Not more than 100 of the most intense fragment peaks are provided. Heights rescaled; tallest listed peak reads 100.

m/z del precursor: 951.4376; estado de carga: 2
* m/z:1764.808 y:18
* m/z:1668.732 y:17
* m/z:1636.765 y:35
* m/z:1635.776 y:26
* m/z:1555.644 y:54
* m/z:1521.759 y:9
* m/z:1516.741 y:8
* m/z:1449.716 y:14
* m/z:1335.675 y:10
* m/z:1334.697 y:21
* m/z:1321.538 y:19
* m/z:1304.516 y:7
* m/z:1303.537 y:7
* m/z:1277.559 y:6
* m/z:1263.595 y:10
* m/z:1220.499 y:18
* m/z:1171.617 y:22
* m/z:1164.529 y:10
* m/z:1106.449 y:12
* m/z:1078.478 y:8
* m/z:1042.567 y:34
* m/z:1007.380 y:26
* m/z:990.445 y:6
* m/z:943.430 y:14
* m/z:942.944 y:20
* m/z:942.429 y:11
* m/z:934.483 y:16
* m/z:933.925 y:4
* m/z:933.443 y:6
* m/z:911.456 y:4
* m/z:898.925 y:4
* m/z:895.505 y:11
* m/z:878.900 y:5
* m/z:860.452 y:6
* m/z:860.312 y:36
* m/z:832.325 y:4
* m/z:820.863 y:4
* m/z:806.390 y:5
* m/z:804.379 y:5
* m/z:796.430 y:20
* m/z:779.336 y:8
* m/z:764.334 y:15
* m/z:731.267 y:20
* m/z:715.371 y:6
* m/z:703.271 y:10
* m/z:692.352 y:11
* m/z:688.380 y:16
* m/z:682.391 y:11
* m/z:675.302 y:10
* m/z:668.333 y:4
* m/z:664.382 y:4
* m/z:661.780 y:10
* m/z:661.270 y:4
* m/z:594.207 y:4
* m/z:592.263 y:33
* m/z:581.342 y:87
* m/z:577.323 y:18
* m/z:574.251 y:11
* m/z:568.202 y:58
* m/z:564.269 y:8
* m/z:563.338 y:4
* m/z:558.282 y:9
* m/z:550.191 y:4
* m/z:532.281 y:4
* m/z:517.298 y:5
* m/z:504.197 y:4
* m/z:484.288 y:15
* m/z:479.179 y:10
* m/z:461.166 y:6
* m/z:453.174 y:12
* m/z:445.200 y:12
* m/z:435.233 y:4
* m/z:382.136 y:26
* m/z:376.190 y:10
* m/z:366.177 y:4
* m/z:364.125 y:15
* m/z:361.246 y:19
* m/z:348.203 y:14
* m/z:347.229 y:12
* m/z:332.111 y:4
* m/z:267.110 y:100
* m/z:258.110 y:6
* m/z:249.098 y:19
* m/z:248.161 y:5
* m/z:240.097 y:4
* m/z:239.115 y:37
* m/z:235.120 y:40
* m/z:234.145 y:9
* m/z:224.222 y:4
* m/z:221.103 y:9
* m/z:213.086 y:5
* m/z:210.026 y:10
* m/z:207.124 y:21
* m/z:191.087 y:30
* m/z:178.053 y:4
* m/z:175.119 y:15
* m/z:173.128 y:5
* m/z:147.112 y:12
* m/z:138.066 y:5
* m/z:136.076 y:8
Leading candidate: HEDADYEFVNTPHISK 99%
Modified residues: none; Formula: C84H120N22O29; Mass error: +0.8 ppm; Backbone bonds with an ion: 15 of 15; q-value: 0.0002; Protein match: Threonine--tRNA ligase (thrS1, A0ABY3ZA50); Residues: 303-318; Protein's organism: Streptomyces rimosus; Order taken from the database: none
Peaks accounted for: 147.112 (y1+), 234.145 (y2+), 347.229 (y3+), 484.288 (y4+), 581.342 (y5+), 682.391 (y6+), 796.430 (y7+), 895.505 (y8+), 1042.567 (y9+), 1171.617 (y10+), 1334.697 (y11+), 1449.716 (y12+), 1635.776 (y14+), 1764.808 (y15+), 267.110 (b2+), 382.136 (b3+), 453.174 (b4+), 568.202 (b5+), 731.267 (b6+), 860.312 (b7+), 1007.380 (b8+), 504.197 (b8++), 1106.449 (b9+), 1220.499 (b10+), 1321.538 (b11+), 661.270 (b11++), 1555.644 (b13+), 1668.732 (b14+), 563.338 (y5-H2O+), 664.382 (y6-H2O+), 249.098 (b2-H2O+), 364.125 (b3-H2O+), 550.191 (b5-H2O+), 1303.537 (b11-H2O+), 1304.516 (b11-NH3+), 239.115 (a2+), 703.271 (a6+), 942.429 (precursor-H2O++), 207.124 (int. PH-CO), 235.120 (int. PH), 348.203 (int. PHI), 376.190 (int. EFV), 479.179 (int. ADYE), 136.076 (imm Y)

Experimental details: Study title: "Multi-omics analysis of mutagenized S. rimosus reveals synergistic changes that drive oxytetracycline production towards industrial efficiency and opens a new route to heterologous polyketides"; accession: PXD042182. Species sampled: Streptomyces rimosus subsp. rimosus. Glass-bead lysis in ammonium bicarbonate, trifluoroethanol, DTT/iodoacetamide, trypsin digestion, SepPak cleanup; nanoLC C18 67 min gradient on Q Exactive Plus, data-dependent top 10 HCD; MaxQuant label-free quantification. The sample: material: cells. The protease used was trypsin. Multiply charged fragments may be listed at their singly charged m/z, since the data were charge-deconvoluted.